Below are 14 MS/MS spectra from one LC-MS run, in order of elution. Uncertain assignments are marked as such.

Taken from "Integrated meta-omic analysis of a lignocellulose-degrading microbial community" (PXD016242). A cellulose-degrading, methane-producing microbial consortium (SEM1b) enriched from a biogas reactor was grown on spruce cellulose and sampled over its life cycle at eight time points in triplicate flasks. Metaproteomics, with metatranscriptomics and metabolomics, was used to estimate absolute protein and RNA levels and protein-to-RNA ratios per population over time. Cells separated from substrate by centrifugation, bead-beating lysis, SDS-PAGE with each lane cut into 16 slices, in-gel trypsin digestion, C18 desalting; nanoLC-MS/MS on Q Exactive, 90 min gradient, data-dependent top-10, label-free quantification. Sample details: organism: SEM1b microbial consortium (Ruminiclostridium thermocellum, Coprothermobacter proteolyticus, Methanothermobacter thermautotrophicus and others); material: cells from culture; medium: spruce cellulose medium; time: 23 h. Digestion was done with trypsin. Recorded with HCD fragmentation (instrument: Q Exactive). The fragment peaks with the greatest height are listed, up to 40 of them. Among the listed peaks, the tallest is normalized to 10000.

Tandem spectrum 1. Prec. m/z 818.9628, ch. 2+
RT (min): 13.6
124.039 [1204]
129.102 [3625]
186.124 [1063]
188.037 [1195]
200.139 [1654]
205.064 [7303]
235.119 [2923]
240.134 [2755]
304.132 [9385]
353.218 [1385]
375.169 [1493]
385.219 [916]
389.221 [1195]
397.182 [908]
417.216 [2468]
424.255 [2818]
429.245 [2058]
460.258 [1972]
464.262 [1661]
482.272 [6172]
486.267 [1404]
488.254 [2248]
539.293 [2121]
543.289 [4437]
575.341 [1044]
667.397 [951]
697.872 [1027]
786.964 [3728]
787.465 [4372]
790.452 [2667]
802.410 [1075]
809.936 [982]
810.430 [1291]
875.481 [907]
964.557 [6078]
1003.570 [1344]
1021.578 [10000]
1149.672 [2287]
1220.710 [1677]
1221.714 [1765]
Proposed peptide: GM(ox)VLAKPGSIK(cam)PHTK
ID confidence: 0.60
Other candidates: GM(ox)VLAK(cam)PGSIKPHTK - 0.10
Interpreted peaks for the first candidate:
129.102  y1-H2O
200.139  int. AK
205.064  b2
235.119  int. PH
240.134  b3-CH4SO
304.132  b3
353.218  b4-CH4SO
385.219  y3
389.221  a4
417.216  b4
424.255  b5-CH4SO
460.258  a5
464.262  y4-H2O
482.272  y4
488.254  b5
575.341  y10^2+
786.964  prec-CH4SO^2+
787.465  prec-CH4SO^2+ 13C
790.452  y14^2+
1003.570  y9-H2O
1021.578  y9
1149.672  y10
1220.710  y11
1221.714  y11 13C

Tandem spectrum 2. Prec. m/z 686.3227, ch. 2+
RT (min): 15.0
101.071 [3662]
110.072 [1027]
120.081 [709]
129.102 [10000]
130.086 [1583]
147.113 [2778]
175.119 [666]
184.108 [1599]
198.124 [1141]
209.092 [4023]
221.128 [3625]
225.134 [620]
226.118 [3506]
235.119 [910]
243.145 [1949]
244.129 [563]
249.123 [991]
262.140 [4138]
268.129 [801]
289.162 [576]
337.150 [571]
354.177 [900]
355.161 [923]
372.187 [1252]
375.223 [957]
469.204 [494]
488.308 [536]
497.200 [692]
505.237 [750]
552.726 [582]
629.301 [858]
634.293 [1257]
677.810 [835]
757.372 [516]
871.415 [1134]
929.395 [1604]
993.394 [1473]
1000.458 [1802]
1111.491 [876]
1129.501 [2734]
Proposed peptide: NKEENGN(-nh3)DLIDK
ID confidence: 0.60
Other candidates: NKEEN(-nh3)GNDLIDK - 0.15
Interpreted peaks for the first candidate:
129.102  y1-H2O
130.086  y1-NH3
147.113  y1
225.134  b2-H2O
226.118  b2-NH3
243.145  b2
244.129  y2-H2O
262.140  y2
354.177  b3-H2O
355.161  b3-NH3
372.187  b3
375.223  y3
488.308  y4
629.301  y11^2+
677.810  prec-NH3^2+
757.372  y7
871.415  y8
1000.458  y9
1111.491  y10-H2O
1129.501  y10

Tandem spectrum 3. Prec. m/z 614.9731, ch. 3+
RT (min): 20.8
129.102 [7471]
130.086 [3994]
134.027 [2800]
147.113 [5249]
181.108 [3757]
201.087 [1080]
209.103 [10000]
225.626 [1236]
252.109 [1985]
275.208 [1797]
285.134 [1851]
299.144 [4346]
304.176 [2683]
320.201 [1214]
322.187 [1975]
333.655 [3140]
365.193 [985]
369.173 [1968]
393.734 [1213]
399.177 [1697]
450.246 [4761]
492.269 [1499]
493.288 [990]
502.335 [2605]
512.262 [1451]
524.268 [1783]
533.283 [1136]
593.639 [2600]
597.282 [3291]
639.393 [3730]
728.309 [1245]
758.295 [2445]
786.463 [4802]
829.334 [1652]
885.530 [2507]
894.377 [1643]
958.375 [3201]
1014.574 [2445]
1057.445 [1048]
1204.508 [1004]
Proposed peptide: unassigned

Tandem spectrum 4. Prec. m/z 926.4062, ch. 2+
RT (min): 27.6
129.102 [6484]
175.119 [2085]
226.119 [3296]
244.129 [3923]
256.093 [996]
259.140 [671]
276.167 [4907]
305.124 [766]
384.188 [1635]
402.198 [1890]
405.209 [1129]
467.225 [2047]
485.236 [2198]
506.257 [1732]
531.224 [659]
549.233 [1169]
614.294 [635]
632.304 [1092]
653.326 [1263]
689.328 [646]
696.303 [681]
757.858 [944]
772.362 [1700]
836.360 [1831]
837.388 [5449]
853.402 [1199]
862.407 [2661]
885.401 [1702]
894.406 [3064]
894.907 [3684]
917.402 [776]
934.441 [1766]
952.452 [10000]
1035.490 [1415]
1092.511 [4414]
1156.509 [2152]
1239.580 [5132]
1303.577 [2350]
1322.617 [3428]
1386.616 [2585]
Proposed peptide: GTDKM(ox)FGM(diox)PWFTETR
ID confidence: 0.70
Other candidates: GTDKM(ox)FGMPW(diox)FTETR - 0.20
Source protein: Extracellular solute-binding protein family 1 (Cthe_1020, A3DE73) | Location: 151-165
Interpreted peaks for the first candidate:
175.119  y1
256.093  b3-H2O
259.140  y2-NH3
276.167  y2
384.188  b4-H2O
402.198  b4
405.209  y3
485.236  b5-CH4SO
506.257  y4
531.224  b5-H2O
549.233  b5
632.304  b6-CH4SO
653.326  y5
689.328  b7-CH4SO
696.303  b6
894.406  prec-CH4SO^2+
894.907  prec-CH4SO^2+ 13C
917.402  prec-H2O^2+
1156.509  y9
1303.577  y10
1386.616  y11-CH4SO

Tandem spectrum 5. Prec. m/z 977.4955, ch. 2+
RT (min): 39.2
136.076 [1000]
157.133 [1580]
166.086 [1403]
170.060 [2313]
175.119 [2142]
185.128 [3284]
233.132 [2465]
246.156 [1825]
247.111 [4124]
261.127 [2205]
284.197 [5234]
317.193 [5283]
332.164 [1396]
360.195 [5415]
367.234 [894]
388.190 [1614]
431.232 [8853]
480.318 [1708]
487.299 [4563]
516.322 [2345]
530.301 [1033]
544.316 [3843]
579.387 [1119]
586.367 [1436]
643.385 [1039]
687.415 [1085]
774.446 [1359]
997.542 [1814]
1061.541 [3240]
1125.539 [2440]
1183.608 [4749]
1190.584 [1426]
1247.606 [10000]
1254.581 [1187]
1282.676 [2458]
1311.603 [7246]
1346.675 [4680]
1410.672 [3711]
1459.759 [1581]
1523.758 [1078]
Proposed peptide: ALVM(ox)IVGEGMM(diox)STVGIAAR
ID confidence: 0.45
Other candidates: ALVM(ox)IVGEGM(diox)MSTVGIAAR - 0.45
Source protein: Aspartokinase (Cthe_1375, A3DF78) | Location: 385-403
Interpreted peaks for the first candidate:
157.133  a2
175.119  y1
185.128  b2
233.132  int. M(ox)I-CO
246.156  y2
247.111  int. VM(ox)
261.127  int. M(ox)I
284.197  b3
317.193  y3
360.195  int. LVM(ox)
367.234  b4-CH4SO
431.232  b4
480.318  b5-CH4SO
487.299  y5
516.322  a5
544.316  b5
579.387  b6-CH4SO
586.367  y6
643.385  b6
687.415  y7
774.446  y8
1125.539  y11
1254.581  y12
1311.603  y13
1410.672  y14
1523.758  y15

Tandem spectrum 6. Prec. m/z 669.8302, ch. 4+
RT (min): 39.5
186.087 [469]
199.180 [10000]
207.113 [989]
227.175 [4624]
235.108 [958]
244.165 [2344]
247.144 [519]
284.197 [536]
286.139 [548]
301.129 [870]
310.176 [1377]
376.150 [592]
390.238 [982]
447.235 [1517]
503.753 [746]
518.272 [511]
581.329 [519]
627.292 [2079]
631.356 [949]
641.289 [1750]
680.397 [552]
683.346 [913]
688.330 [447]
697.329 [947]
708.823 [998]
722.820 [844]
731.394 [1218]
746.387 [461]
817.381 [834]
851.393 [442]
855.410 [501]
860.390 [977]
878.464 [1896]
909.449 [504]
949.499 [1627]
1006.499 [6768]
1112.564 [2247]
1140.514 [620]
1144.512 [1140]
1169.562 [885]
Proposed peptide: ILGLDDSALKDNN(deam)HYPYDLAHYK
ID confidence: 0.45
Other candidates: ILGLDDSALKDN(deam)NHYPYDLAHYK - 0.45
Interpreted peaks for the first candidate:
199.180  a2
227.175  b2
284.197  b3
286.139  int. GLD
301.129  int. HY
310.176  y2
376.150  int. PYD
447.235  y3
503.753  y8^2+
518.272  y4
631.356  y5
697.329  int. PYDLAH
746.387  y6
817.381  y21^3+
909.449  y7
1006.499  y8
1140.514  y19^2+
1169.562  y9

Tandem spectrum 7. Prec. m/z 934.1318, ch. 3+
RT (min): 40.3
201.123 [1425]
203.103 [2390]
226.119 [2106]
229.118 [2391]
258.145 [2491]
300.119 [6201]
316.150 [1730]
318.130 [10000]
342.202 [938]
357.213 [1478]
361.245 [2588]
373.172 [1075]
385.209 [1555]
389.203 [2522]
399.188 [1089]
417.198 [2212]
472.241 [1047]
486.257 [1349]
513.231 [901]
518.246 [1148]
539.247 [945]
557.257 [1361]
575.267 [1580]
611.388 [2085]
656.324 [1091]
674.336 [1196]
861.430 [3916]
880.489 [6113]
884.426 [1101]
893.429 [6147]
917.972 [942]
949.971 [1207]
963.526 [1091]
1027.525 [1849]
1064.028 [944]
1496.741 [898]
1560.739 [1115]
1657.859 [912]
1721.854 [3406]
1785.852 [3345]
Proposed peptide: unidentified

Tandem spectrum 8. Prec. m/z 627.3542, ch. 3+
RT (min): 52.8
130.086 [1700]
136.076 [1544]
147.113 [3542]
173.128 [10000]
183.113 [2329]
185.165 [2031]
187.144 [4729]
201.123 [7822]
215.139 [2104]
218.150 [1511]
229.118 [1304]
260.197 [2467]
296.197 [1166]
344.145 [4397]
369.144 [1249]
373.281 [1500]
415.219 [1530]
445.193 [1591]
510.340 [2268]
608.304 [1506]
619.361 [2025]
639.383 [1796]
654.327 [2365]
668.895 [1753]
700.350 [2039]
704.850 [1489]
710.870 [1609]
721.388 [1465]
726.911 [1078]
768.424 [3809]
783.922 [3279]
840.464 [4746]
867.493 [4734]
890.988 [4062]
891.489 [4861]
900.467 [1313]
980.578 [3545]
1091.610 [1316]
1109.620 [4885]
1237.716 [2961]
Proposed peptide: unidentified

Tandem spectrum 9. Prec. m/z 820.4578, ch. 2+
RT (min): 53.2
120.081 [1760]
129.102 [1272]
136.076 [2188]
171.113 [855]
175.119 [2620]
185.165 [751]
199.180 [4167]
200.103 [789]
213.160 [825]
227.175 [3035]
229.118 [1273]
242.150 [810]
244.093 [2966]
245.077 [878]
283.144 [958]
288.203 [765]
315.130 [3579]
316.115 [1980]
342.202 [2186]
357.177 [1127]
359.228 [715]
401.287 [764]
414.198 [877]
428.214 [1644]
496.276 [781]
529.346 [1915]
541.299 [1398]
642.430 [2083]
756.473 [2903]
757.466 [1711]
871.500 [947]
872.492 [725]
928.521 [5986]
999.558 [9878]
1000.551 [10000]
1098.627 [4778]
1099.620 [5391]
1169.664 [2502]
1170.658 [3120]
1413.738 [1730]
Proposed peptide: LLDQ(deam)AVAGDNIGALLR
ID confidence: 0.50
Other candidates: LLDQAVAGDNIGALLR with an M+1 precursor - 0.40
Source protein: Elongation factor Tu (tuf, A3DJ00) | Location: 271-286
Interpreted peaks for the first candidate:
171.113  int. AV
175.119  y1
199.180  a2
227.175  b2
229.118  int. LD
242.150  int. AVA
244.093  int. AGD
245.077  int. DQ(deam)
288.203  y2
316.115  int. DQ(deam)A
342.202  b3
401.287  y3
529.346  y5
541.299  y11-NH3^2+
642.430  y6
756.473  y7
871.500  y8
928.521  y9
999.558  y10
1098.627  y11
1169.664  y12
1170.658  y12 13C
1413.738  y14

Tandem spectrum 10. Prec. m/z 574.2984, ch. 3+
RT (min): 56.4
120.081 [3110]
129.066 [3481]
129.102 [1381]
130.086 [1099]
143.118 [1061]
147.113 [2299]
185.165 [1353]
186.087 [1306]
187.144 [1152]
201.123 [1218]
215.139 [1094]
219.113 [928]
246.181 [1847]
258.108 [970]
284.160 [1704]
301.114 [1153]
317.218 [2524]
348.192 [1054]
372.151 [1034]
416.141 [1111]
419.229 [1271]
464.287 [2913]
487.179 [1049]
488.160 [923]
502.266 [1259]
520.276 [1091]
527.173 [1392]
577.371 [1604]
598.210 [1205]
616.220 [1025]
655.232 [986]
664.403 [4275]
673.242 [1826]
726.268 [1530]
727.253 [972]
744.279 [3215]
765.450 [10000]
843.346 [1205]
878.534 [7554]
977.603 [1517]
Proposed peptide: GAEDN(deam)GQAVITSLFAVK
ID confidence: 0.80
Other candidates: GAEDNGQ(deam)AVITSLFAVK - 0.15
Source protein: Succinyl-diaminopimelate desuccinylase (COPRO5265_0246, B5Y767) | Location: 121-137
Interpreted peaks for the first candidate:
120.081  imm F
129.066  b2
129.102  y1-H2O
130.086  y1-NH3
147.113  y1
186.087  int. GQ
187.144  int. IT-CO
201.123  int. SL
215.139  int. IT
219.113  int. FA
246.181  y2
258.108  b3
301.114  int. N(deam)GQ
317.218  y3
348.192  int. SLF
372.151  int. N(deam)GQA
416.141  int. DN(deam)GQ
419.229  int. SLFA
464.287  y4
488.160  b5
527.173  b6-H2O
577.371  y5
655.232  b7-H2O
664.403  y6
673.242  b7
726.268  b8-H2O
727.253  b8-NH3
744.279  b8
765.450  y7
843.346  b9
878.534  y8
977.603  y9

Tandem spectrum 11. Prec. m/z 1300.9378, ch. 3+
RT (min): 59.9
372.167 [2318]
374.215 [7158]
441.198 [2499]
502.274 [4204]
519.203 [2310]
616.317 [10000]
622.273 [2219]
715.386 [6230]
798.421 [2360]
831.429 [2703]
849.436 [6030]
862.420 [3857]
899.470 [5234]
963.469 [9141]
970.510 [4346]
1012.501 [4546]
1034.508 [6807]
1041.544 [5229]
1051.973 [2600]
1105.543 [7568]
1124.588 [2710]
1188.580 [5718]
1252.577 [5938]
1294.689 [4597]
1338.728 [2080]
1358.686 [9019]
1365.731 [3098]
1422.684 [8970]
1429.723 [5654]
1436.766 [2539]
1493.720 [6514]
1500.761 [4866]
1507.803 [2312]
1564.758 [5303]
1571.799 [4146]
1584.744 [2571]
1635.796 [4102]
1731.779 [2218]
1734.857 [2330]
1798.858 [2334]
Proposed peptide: ELTDYKVYGTDDLAM(ox)WNAYAAAGLMAATM(diox)VNQGAAR
ID confidence: 0.25
Other candidates: ELTDYKVYGTDDLAM(ox)WNAYAAAGLM(diox)AATMVNQGAAR - 0.15
Interpreted peaks for the first candidate:
372.167  int. WNA
374.215  y4
441.198  b4-H2O
502.274  y5
519.203  int. AM(ox)WN
616.317  y6
622.273  b5
715.386  y7
831.429  b7-H2O
849.436  b7
1012.501  b8
1051.973  b18^2+
1252.577  y12
1422.684  y14
1493.720  y15
1564.758  y16
1584.744  b14
1635.796  y17
1731.779  b15
1798.858  y18

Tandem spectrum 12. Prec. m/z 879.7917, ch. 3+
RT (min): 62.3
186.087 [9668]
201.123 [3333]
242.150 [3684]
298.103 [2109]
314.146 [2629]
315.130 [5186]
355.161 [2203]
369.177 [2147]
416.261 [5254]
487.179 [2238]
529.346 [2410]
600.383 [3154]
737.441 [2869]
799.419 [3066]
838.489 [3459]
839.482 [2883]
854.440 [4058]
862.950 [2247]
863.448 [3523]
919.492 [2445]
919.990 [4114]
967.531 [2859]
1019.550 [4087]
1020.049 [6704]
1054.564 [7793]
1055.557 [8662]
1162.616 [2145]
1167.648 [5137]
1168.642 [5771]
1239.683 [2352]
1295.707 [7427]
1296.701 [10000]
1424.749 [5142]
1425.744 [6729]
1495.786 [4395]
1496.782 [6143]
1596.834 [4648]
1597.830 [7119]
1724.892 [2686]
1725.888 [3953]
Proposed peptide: NAQDGISLIQTAEGALDEAHAILQR with an M+3 precursor
ID confidence: 0.45
Other candidates: NAQ(deam)DGISLIQTAEGALDEAHAILQR with an M+2 precursor - 0.40
Source protein: Flagellin (SAMN05660923_00219, A0A1H2QU08) | Location: 65-89
Interpreted peaks for the first candidate:
186.087  b2
314.146  b3
416.261  y3
529.346  y4
600.383  y5
737.441  y6

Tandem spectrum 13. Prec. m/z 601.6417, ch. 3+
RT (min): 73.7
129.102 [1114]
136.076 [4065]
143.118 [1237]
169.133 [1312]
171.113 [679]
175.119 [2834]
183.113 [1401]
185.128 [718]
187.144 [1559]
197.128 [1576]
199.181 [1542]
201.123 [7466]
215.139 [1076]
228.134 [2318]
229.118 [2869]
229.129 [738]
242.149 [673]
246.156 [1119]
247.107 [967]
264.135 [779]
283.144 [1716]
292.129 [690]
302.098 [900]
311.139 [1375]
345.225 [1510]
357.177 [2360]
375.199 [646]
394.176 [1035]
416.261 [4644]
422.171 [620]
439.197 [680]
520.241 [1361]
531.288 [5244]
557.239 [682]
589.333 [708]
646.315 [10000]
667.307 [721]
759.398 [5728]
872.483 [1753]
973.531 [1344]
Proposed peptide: N(deam)LQYFYTLIDDAVAR
ID confidence: 0.55
Other candidates: NLQ(deam)YFYTLIDDAVAR - 0.40
Source protein: Isocitrate dehydrogenase [NADP] (Cthe_0285, A3DC45) | Location: 241-255
Interpreted peaks for the first candidate:
136.076  imm Y
143.118  int. AV-CO
171.113  int. AV
175.119  y1
187.144  int. TL-CO
197.128  int. TL-H2O
201.123  a2
215.139  int. TL
229.118  b2
229.129  y2-NH3
242.149  int. LQ
246.156  y2
264.135  int. QY-CO
283.144  int. YF-CO
292.129  int. QY
302.098  int. DDA
311.139  int. YF
345.225  y3
357.177  b3
416.261  y4
439.197  int. QYF
520.241  b4
531.288  y5
646.315  y6
667.307  b5
759.398  y7
872.483  y8
973.531  y9

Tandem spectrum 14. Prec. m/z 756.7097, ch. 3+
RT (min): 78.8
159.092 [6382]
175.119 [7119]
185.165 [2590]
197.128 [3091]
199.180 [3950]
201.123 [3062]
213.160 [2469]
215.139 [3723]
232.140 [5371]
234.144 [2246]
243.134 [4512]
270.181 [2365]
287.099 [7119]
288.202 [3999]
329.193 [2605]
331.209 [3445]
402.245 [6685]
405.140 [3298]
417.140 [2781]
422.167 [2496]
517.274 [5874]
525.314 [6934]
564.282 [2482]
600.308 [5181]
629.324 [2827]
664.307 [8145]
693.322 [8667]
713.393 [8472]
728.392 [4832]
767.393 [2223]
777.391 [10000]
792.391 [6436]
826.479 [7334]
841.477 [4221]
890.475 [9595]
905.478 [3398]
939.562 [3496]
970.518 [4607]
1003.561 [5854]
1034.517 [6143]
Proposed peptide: GNDYVSLWDDVILLM(ox)DAVGR with an M+1 precursor
ID confidence: 0.99
PTMs: oxidation on M15 | Explained intensity: 52% | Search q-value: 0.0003 | Source protein: GGDEF domain-containing protein (Cthe_2055, A3DH33) | Location: 620-639 | Residues whose order the peaks leave open: G1-D3, Y4-V11
Interpreted peaks:
159.092  imm W
175.119  y1
232.140  y2
287.099  b3
331.209  y3
402.245  y4
417.140  int. WDD
517.274  y5
600.308  y6-CH4SO
664.307  y6
713.393  y7-CH4SO
777.391  y7
826.479  y8-CH4SO
890.475  y8
939.562  y9-CH4SO
1003.561  y9